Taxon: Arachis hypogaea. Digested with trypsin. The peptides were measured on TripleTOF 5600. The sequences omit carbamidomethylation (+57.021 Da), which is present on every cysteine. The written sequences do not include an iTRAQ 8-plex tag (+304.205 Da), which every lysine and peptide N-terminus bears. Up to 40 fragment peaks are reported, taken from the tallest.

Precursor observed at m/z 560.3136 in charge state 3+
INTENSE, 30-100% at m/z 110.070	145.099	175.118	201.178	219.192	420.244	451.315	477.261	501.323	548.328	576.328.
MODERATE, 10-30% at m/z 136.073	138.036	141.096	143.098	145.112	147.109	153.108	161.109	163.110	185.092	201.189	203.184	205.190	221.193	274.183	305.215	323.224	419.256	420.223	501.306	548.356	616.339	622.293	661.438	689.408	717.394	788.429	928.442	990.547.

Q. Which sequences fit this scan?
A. DGVITTATDLNVR (prob. 0.99)

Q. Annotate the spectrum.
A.
- y(1), 175.118
- y(2), 274.183
- b(1), 420.244
- b(2), 477.261
- y(4), 501.306
- a(3), 548.328
- b(3), 576.328
- y(5), 616.339
- b(4), 689.408
- y(6), 717.394
- y(7), 788.429

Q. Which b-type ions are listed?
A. b1, b2, b3 and b4.

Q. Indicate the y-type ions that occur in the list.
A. y1, y2, y4, y5, y6 and y7.

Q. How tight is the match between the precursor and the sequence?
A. The theoretical value, m/z 560.3141, yields a relative error of -0.9 ppm.

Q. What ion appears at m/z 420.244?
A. mz=420.244; ion=b(1); description=the first residue (D), charge 1+